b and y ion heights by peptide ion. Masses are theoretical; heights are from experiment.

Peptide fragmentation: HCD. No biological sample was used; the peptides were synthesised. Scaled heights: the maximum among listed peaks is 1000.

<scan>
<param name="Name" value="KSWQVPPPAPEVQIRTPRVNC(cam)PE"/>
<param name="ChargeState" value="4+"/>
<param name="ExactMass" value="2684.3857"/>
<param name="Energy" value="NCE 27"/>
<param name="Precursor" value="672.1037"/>
<mzs>148.060 245.113 315.174 363.700 412.227 460.753 496.272 530.272 565.626 621.656 629.341 654.007 658.854 686.358 726.393 734.888 799.409 814.434 847.936 883.454 920.499 931.981 980.507 991.536 1029.033</mzs>
<intensities>107 95 48 428 214 71 24 107 393 48 750 250 24 452 155 71 71 36 1000 179 24 726 405 107 48</intensities>
<assignment>"y1+" "y2+" "b5++" "b6++" "b7++" "b8++" "b9++" "b4+" "y14+++" "y16+++" "b5+" "y17+++" "b12++" "y18+++" "b6+" "y12++" "y13++" "b21+++" "y14++" "y15++" "b8+" "y16++" "y17++" "b9+" "y18++"</assignment>
</scan>

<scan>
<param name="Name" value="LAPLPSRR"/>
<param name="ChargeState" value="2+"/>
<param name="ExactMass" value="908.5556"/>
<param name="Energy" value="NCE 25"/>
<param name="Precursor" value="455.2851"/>
<mzs>175.119 185.128 258.156 282.181 363.224 395.265 398.743 515.305 628.389 725.442 735.451</mzs>
<intensities>60 50 40 40 1000 10 150 150 20 90 30</intensities>
<assignment>"y1+" "b2+" "y4++" "b3+" "y6++" "b4+" "y7++" "y4+" "y5+" "y6+" "b7+"</assignment>
</scan>

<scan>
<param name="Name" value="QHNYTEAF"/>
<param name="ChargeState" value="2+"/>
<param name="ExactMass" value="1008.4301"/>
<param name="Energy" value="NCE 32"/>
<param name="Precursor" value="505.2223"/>
<mzs>166.086 237.123 266.125 380.168 543.231 644.279 773.321 844.358</mzs>
<intensities>1000 240 170 80 100 60 220 120</intensities>
<assignment>"y1+" "y2+" "b2+" "b3+" "b4+" "b5+" "b6+" "b7+"</assignment>
</scan>

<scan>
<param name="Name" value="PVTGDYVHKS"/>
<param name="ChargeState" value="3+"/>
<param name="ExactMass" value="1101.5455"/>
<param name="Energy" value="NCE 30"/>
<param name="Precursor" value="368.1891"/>
<mzs>106.050 186.106 197.128 234.145 235.640 298.176 317.171 355.198 371.204 374.685 403.196 453.719 470.225 503.254 633.336 748.362 805.384 906.432</mzs>
<intensities>130 70 450 470 50 140 170 120 1000 50 130 270 520 20 170 120 290 180</intensities>
<assignment>"y1+" "y3++" "b2+" "y2+" "y4++" "b3+" "y5++" "b4+" "y3+" "y6++" "y7++" "y8++" "b5+" "y9++" "y5+" "y6+" "y7+" "y8+"</assignment>
</scan>

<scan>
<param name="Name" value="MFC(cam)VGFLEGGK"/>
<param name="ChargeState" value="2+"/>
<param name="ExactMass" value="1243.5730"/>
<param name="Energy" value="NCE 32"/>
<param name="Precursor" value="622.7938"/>
<mzs>147.113 204.134 261.156 279.116 390.198 439.147 483.739 503.282 557.273 650.351 707.372 806.441 966.471 1113.540</mzs>
<intensities>90 70 360 310 260 370 70 230 30 140 1000 500 650 130</intensities>
<assignment>"y1+" "y2+" "y3+" "b2+" "y4+" "b3+" "y9++" "y5+" "y10++" "y6+" "y7+" "y8+" "y9+" "y10+"</assignment>
</scan>

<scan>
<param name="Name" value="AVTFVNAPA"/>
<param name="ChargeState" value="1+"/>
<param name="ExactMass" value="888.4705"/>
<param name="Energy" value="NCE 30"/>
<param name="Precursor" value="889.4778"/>
<mzs>171.113 187.108 258.145 272.160 419.229 518.297 632.340 703.377</mzs>
<intensities>340 1000 180 610 920 270 210 750</intensities>
<assignment>"b2+" "y2+" "y3+" "b3+" "b4+" "b5+" "b6+" "b7+"</assignment>
</scan>

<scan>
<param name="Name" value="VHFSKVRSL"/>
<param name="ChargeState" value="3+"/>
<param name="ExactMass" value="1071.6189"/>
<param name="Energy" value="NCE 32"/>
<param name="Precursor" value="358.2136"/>
<mzs>110.071 132.102 219.134 237.135 237.655 300.169 301.703 345.219 375.235 384.203 418.753 471.235 474.303 487.283 602.398 689.430 836.499 854.500</mzs>
<intensities>1000 50 40 430 20 30 60 100 380 140 180 40 750 430 220 810 500 10</intensities>
<assignment>"H immonium" "y1+" "y2+" "b2+" "y4++" "b5++" "y5++" "y6++" "y3+" "b3+" "y7++" "b4+" "y4+" "y8++" "y5+" "y6+" "y7+" "b7+"</assignment>
</scan>

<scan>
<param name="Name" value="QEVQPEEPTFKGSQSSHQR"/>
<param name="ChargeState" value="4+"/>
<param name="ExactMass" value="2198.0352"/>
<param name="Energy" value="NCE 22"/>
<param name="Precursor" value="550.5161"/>
<mzs>258.108 357.177 453.897 485.235 496.911 572.276 614.962 631.815 647.985 680.342 711.331 744.863 840.373 857.911</mzs>
<intensities>45 60 194 75 15 1000 45 30 30 239 30 75 15 104</intensities>
<assignment>"b2+" "b3+" "y12+++" "b4+" "y13+++" "y15+++" "y16+++" "y11++" "y17+++" "y12++" "b6+" "y13++" "b7+" "y15++"</assignment>
</scan>

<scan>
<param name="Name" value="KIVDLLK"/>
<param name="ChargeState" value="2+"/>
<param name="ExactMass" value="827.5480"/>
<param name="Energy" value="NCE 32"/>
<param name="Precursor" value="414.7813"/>
<mzs>147.113 242.186 260.197 341.255 373.281 456.282 488.308 569.366 587.376 682.450 700.460</mzs>
<intensities>672 115 426 49 377 230 279 246 1000 49 820</intensities>
<assignment>"y1+" "b2+" "y2+" "b3+" "y3+" "b4+" "y4+" "b5+" "y5+" "b6+" "y6+"</assignment>
</scan>

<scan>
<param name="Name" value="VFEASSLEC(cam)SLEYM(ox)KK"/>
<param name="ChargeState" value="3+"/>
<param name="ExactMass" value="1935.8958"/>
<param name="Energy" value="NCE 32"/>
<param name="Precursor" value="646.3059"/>
<mzs>147.113 247.144 275.208 376.187 422.243 447.224 537.752 585.307 602.273 621.288 658.815 702.331 714.349 745.847 781.365 827.433 845.887 914.465 919.421 1074.496 1203.538 1316.622 1403.655 1490.687 1561.724</mzs>
<intensities>240 1000 200 180 250 40 140 470 200 30 230 350 500 510 820 200 760 410 310 620 510 130 110 90 50</intensities>
<assignment>"y1+" "b2+" "y2+" "b3+" "y3+" "b4+" "y8++" "y4+" "y9++" "b6+" "y10++" "y11++" "y5+" "y12++" "y13++" "y6+" "y14++" "y7+" "y15++" "y8+" "y9+" "y10+" "y11+" "y12+" "y13+"</assignment>
</scan>

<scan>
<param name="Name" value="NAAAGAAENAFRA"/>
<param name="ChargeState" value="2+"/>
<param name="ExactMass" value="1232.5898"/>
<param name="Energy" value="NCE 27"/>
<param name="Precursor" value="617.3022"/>
<mzs>186.087 246.156 257.124 328.162 354.177 385.183 393.224 453.725 456.220 464.262 489.244 524.762 527.257 560.281 572.778 578.305 656.300 707.347 778.384 841.380 849.421 906.443 977.480 1048.517</mzs>
<intensities>780 80 840 280 20 70 80 30 100 60 40 110 30 10 20 160 20 250 470 20 220 1000 840 400</intensities>
<assignment>"b2+" "y2+" "b3+" "b4+" "y6++" "b5+" "y3+" "y9++" "b6+" "y4+" "y10++" "y11++" "b7+" "y12++" "b12++" "y5+" "b8+" "y6+" "y7+" "b10+" "y8+" "y9+" "y10+" "y11+"</assignment>
</scan>

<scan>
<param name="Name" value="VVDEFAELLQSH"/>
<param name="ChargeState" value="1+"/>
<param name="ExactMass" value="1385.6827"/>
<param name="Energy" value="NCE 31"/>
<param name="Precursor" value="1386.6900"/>
<mzs>156.077 199.144 243.109 314.171 371.167 443.214 484.251 590.282 597.336 661.319 726.378 790.362 797.415 903.446 944.484 1016.530 1073.526 1144.589 1188.553 1231.620</mzs>
<intensities>490 60 680 350 460 310 870 420 690 400 310 1000 230 720 100 250 140 50 110 40</intensities>
<assignment>"y1+" "b2+" "y2+" "b3+" "y3+" "b4+" "y4+" "b5+" "y5+" "b6+" "y6+" "b7+" "y7+" "b8+" "y8+" "b9+" "y9+" "b10+" "y10+" "b11+"</assignment>
</scan>

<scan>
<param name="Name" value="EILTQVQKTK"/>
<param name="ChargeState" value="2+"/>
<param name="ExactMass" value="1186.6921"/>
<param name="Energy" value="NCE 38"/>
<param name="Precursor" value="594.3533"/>
<mzs>147.113 243.134 248.160 366.224 376.255 416.748 473.290 504.314 529.832 603.382 684.393 731.441 832.489 945.573 1058.657</mzs>
<intensities>200 1000 370 50 480 250 200 450 30 660 10 360 990 630 10</intensities>
<assignment>"y1+" "b2+" "y2+" "y6++" "y3+" "y7++" "y8++" "y4+" "y9++" "y5+" "b6+" "y6+" "y7+" "y8+" "y9+"</assignment>
</scan>

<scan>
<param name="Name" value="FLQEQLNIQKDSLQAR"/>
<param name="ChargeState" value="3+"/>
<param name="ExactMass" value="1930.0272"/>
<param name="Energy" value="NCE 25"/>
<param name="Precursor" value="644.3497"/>
<mzs>246.156 261.160 374.215 389.218 409.230 473.259 487.299 518.261 529.801 574.331 586.823 643.365 646.320 689.358 707.394 759.404 771.915 817.453 835.945 892.487 945.511</mzs>
<intensities>10 270 30 90 50 30 20 30 50 40 140 150 20 60 180 20 550 30 1000 90 20</intensities>
<assignment>"y2+" "b2+" "y3+" "b3+" "y7++" "y8++" "y4+" "b4+" "y9++" "y5+" "y10++" "y11++" "b5+" "y6+" "y12++" "b6+" "y13++" "y7+" "y14++" "y15++" "y8+"</assignment>
</scan>